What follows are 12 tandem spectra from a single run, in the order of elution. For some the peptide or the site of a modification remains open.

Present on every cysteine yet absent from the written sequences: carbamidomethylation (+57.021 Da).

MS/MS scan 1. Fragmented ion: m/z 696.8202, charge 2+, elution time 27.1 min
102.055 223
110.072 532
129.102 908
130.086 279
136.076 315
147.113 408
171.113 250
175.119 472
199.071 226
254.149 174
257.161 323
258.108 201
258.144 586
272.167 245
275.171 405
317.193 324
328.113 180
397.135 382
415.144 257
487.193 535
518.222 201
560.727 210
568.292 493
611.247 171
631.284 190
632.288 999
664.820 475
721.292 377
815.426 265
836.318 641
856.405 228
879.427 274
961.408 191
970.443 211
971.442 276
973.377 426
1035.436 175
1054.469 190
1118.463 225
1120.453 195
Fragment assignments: y1 = 147.11 | y2 = 275.17 | y7 = 879.43 | b4 = 415.14 | b8 = 856.41 | b10 = 1118.46 | y1-H2O = 129.10 | y1-NH3 = 130.09 | y2-H2O = 257.16 | y2-NH3 = 258.14 | y7-CH4SO = 815.43 | b2-H2O = 199.07 | b3-H2O = 328.11 | b4-H2O = 397.14 | b10-CH4SO = 1054.47 | a1 = 102.06 | parent-CH4SO²⁺ = 664.82
Interpretation: ESES(-18.01)VDKVM(+15.99)DQK
Est. probability: 55%
Alternative assignments: ESE(-18.01)SVDKVM(+15.99)DQK, probability 20%; ES(-18.01)ESVDKVM(+15.99)DQK, probability 10%
From protein: Heterogeneous nuclear ribonucleoprotein D0 (HNRNPD, Q14103)

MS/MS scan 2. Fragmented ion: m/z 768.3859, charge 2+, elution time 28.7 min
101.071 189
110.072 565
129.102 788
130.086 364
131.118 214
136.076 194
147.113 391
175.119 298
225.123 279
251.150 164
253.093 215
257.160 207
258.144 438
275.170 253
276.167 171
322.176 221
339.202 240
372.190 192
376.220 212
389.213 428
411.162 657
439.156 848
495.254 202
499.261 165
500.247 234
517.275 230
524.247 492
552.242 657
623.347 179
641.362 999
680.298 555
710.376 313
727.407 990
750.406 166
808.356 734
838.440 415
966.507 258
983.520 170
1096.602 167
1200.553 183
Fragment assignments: y1 = 147.11 | y2 = 275.17 | y3 = 389.21 | y4 = 517.28 | y6 = 727.41 | y8 = 983.52 | y9 = 1096.60 | b4 = 439.16 | b5 = 552.24 | b6 = 680.30 | b7 = 808.36 | y1-H2O = 129.10 | y1-NH3 = 130.09 | y2-H2O = 257.16 | y2-NH3 = 258.14 | y3-NH3 = 372.19 | y4-H2O = 499.26 | y4-NH3 = 500.25 | y6-NH3 = 710.38 | y7-NH3 = 838.44 | a4 = 411.16 | a5 = 524.25 | int. HL = 251.15 | int. DH = 253.09 | int. QPL = 339.20 | imm(Q) = 101.07 | imm(H) = 110.07
Interpretation: ADDHLQQPLQNQK as its M+1 isotope
Est. probability: 99%
Alternative assignments: none in contention
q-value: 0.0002; From protein: Zinc finger protein 649 (ZNF649, Q9BS31); Order taken from the database: A1-H4, P8-L9

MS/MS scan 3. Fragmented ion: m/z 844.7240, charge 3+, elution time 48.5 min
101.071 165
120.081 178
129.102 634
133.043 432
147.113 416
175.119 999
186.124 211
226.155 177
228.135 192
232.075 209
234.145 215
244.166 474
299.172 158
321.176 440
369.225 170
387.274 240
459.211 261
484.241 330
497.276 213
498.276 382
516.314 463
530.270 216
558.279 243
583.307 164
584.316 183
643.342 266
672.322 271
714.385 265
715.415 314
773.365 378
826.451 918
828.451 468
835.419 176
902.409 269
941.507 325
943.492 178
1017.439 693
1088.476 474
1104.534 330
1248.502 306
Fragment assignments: y1 = 147.11 | y2 = 234.15 | y3 = 321.18 | y4 = 484.24 | y6 = 672.32 | y7 = 773.37 | y8 = 902.41 | y9 = 1017.44 | y10 = 1088.48 | y11 = 1248.50 | b6 = 643.34 | b7 = 714.39 | b9 = 941.51 | y1-H2O = 129.10 | int. ALN = 299.17 | imm(Q) = 101.07 | imm(C(cam)) = 133.04
Interpretation: SKGEQIALNVDGACADETSTYSSK as its M+1 isotope
Est. probability: 99%
Alternative assignments: none in contention
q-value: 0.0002; From protein: DNA-directed RNA polymerase III subunit RPC5 (POLR3E, Q9NVU0); Order taken from the database: S1-I6, L8-N9, V10-A13, S19-T20

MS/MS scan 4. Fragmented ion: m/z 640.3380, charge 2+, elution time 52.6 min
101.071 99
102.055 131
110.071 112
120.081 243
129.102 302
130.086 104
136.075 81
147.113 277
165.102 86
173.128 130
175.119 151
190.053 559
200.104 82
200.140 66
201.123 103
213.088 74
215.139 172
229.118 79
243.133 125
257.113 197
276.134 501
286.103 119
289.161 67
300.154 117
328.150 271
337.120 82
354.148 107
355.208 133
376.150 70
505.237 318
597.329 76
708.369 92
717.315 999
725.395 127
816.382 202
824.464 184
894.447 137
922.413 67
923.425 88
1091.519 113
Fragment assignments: y1 = 147.11 | y3 = 355.21 | y5 = 597.33 | y6 = 725.40 | y7 = 824.46 | b2 = 257.11 | b3 = 328.15 | y1-H2O = 129.10 | y1-NH3 = 130.09 | y2-H2O = 200.14 | y2-NH3 = 201.12 | y6-NH3 = 708.37 | a2 = 229.12 | a3 = 300.15 | imm(Q) = 101.07 | imm(E) = 102.06 | imm(H) = 110.07
Interpretation: (+27.99)-LDAQVQELHAK
Est. probability: 85%
Alternative assignments: none in contention
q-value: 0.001; From protein: Myosin-10 (MYH10, P35580); Order taken from the database: L1-D2, E7-L8, H9-A10

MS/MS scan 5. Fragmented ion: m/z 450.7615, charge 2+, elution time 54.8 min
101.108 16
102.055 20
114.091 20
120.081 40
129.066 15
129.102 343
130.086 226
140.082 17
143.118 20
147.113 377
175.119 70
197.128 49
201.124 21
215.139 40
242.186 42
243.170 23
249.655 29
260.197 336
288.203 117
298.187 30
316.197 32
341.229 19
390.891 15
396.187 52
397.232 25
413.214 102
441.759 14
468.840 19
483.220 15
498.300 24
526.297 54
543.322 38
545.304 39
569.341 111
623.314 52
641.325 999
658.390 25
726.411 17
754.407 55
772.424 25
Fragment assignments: y1 = 147.11 | y2 = 260.20 | b2 = 298.19 | b3 = 413.21 | b4 = 526.30 | b5 = 641.33 | b6 = 754.41 | y1-H2O = 129.10 | y1-NH3 = 130.09 | y2-H2O = 242.19 | y2-NH3 = 243.17 | b3-NH3 = 396.19 | b5-H2O = 623.31 | a1 = 114.09 | a4 = 498.30 | a6 = 726.41 | parent-H2O²⁺ = 441.76 | imm(K) = 101.11
Interpretation: (+27.99)-IRDIDLK
Est. probability: 85%
Alternative assignments: none in contention
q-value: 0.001; Order taken from the database: I1-R2

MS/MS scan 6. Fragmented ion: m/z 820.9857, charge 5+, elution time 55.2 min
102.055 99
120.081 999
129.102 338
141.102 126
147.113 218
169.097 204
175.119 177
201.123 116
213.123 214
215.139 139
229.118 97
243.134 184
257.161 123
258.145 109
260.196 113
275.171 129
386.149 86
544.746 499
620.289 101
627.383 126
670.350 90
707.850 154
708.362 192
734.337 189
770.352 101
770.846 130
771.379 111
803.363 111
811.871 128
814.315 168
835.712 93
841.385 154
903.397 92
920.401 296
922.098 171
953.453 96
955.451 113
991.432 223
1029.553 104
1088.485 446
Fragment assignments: y1 = 147.11 | y2 = 275.17 | y5 = 620.29 | y6 = 734.34 | y8 = 920.40 | y9 = 991.43 | y10 = 1088.49 | y10²⁺ = 544.75 | b2 = 243.13 | b6 = 708.36 | b21³⁺ = 841.39 | b23³⁺ = 922.10 | y1-H2O = 129.10 | y2-H2O = 257.16 | y2-NH3 = 258.15 | a1 = 102.06 | a2 = 215.14 | int. PA-CO = 141.10 | int. PA = 169.10 | int. TV = 201.12 | int. DI = 229.12 | imm(F) = 120.08
Interpretation: EILHNTEKEQHTEDTVKDCVDIEVFPAGENTEDQK as its M+3 isotope
Est. probability: 85%
Alternative assignments: none in contention
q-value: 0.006; From protein: Leucine-rich repeat flightless-interacting protein 1 (LRRFIP1, Q32MZ4); Order taken from the database: E1-I2, L3-T6, E7-D21, I22-E23, V24-F25, G28-E29, T31-D33

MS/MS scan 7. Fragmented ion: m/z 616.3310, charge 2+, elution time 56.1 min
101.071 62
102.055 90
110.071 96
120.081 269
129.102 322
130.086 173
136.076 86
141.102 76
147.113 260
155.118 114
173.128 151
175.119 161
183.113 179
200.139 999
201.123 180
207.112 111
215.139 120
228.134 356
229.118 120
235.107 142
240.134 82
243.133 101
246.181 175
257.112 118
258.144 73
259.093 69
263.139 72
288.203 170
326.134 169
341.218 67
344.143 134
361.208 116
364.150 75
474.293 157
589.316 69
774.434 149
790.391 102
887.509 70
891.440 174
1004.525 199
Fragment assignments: y1 = 147.11 | y2 = 246.18 | y3 = 361.21 | y4 = 474.29 | y5 = 589.32 | y7 = 790.39 | y8 = 891.44 | y9 = 1004.53 | b2 = 228.13 | b3 = 341.22 | y1-H2O = 129.10 | y1-NH3 = 130.09 | a2 = 200.14 | int. N(+0.98)I-CO = 201.12 | int. LT = 215.14 | int. N(+0.98)I = 229.12 | int. N(+0.98)ID = 344.14
Interpretation: NILTSNN(+0.98)IDVK
Est. probability: 95%
Alternative assignments: none in contention
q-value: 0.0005; From protein: Apolipoprotein D (APOD, P05090); Order taken from the database: N1-I2, S5-N6

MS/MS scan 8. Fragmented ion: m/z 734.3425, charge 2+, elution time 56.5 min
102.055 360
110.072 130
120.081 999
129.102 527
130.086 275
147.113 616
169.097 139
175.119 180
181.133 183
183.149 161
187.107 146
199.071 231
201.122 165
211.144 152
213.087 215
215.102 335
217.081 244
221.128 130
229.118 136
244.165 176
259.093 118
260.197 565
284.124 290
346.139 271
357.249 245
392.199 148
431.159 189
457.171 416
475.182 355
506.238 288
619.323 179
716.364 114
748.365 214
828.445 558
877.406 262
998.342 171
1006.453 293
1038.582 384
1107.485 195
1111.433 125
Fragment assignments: no ion series assigned
Interpretation: no reliable match

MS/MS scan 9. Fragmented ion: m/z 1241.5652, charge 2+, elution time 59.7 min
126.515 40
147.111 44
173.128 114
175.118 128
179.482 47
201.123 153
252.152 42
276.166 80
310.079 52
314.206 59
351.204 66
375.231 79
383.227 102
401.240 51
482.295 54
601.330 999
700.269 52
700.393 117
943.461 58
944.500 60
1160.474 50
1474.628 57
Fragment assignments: y1 = 175.12 | y2 = 276.17 | y3 = 375.23 | y5 = 601.33 | y6 = 700.39 | b2 = 201.12 | b3 = 314.21 | b4 = 401.24 | b4-H2O = 383.23 | b5-H2O = 482.30 | a2 = 173.13
Interpretation: SLLSVSSGM(+15.99)EGDNEDNEVPEVTR as its M+2 isotope
Est. probability: 75%
Alternative assignments: SLLSVSSGM(+15.99)EGDN(+0.98)EDNEVPEVTR as its M+1 isotope, probability 5%; SLLSVSSGM(+15.99)EGDNEDN(+0.98)EVPEVTR as its M+1 isotope, probability 5%
From protein: Phosphoinositide 3-kinase adapter protein 1 (PIK3AP1, Q6ZUJ8)

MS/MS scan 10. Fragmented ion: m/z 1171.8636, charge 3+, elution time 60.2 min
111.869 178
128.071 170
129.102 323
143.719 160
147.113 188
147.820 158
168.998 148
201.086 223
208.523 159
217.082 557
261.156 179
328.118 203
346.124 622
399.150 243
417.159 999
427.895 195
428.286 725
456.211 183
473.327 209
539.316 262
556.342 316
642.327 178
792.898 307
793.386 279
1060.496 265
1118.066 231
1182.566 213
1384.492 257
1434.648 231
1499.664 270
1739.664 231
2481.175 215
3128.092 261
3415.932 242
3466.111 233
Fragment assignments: y1 = 147.11 | y4 = 428.29 | y5 = 556.34 | y14²⁺ = 793.39 | y25²⁺ = 1434.65 | b2 = 217.08 | b3 = 346.12 | b4 = 417.16 | y1-H2O = 129.10 | y5-NH3 = 539.32 | b4-H2O = 399.15 | int. EA = 201.09 | int. PDN(+0.98)K = 456.21
Interpretation: TDEAVECTEDELNNLGHPDN(+0.98)KEQTTDQPLAK as its M+1 isotope
Est. probability: 30%
Alternative assignments: TDEAVECTEDELNN(+0.98)LGHPDNKEQTTDQPLAK as its M+1 isotope, probability 25%; TDEAVECTEDELN(+0.98)NLGHPDNKEQTTDQPLAK as its M+1 isotope, probability 25%; TDEAVECTEDELNNLGHPDNKEQ(+0.98)TTDQPLAK as its M+1 isotope, probability 5%

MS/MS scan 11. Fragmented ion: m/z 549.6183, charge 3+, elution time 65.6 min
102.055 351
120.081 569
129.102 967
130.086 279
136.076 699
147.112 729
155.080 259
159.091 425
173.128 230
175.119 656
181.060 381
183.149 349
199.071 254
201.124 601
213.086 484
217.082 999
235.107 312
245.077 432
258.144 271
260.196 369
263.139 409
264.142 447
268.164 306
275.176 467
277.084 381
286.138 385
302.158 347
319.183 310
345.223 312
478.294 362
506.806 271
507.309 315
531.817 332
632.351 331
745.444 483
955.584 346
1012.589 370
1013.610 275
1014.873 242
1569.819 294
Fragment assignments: y1 = 147.11 | y6 = 745.44 | y8 = 955.58 | y8²⁺ = 478.29 | y9²⁺ = 506.81 | b2 = 245.08 | y1-H2O = 129.10 | y1-NH3 = 130.09 | y2-H2O = 258.14 | a2 = 217.08 | int. IGP = 268.16 | imm(E) = 102.06 | y9²⁺ M+1 = 507.31
Interpretation: DEEM(+15.99)IGPIIDKLEK as its M+1 isotope
Est. probability: 90%
Alternative assignments: none in contention
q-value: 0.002; From protein: Obg-like ATPase 1 (OLA1, Q9NTK5); Order taken from the database: D1-E2, E3-I5, P7-I8, I9-E13

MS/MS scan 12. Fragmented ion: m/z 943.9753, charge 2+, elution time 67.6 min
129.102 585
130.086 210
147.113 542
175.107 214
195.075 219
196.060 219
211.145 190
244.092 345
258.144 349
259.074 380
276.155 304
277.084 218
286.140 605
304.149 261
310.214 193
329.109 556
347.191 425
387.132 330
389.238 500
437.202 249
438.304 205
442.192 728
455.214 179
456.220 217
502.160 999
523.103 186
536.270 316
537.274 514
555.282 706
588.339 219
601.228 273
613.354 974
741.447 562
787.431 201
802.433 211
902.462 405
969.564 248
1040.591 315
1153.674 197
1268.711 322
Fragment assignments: no ion series assigned
Interpretation: unidentified

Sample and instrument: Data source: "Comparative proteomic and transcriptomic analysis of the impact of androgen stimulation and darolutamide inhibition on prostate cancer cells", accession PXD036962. Origin (species): Homo sapiens. Recorded for this sample: strain: VCaP; material: prostate cancer cell line. Digestion enzyme: trypsin. Setup: Q Exactive Plus, HCD.